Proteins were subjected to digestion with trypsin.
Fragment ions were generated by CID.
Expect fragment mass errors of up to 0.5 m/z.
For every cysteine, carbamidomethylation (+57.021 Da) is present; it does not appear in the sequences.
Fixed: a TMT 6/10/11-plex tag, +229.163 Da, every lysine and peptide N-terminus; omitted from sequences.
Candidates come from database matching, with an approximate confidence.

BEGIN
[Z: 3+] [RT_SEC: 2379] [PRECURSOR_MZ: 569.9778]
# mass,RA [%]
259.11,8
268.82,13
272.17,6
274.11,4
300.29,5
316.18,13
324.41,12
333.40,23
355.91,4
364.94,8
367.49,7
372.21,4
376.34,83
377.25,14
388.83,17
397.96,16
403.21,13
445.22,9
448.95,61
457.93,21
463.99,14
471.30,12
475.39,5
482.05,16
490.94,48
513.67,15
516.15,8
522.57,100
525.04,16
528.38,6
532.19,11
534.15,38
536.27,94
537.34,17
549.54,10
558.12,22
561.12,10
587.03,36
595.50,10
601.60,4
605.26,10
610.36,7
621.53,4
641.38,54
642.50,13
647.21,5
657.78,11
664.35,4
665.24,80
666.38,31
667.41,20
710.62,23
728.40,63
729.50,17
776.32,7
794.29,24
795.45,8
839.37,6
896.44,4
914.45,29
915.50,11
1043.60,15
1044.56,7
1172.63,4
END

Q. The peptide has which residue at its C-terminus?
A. K, lysine.

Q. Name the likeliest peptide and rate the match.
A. {"AAVGLSWEECK": 0.99}

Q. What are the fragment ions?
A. 268.82 y2^2, 333.40 y3^2, 355.91 b6-H2O^2, 364.94 b6^2, 372.21 b2, 376.34 y1, 377.25 y1 M+1, 448.95 b7-H2O^2, 457.93 b7^2, 471.30 b3, 490.94 y5^2, 522.57 b8^2, 528.38 b4, 534.15 y6^2, 536.27 y2, 537.34 y2 M+1, 587.03 b9^2, 610.36 y8-H2O^2, 641.38 b5, 642.50 b5 M+1, 647.21 y3-H2O, 657.78 b10-H2O^2, 665.24 y3, 666.38 y3 M+1, 728.40 b6, 729.50 b6 M+1, 776.32 y4-H2O, 794.29 y4, 795.45 y4 M+1, 896.44 b7-H2O, 914.45 b7, 915.50 b7 M+1, 1043.60 b8, 1044.56 b8 M+1, 1172.63 b9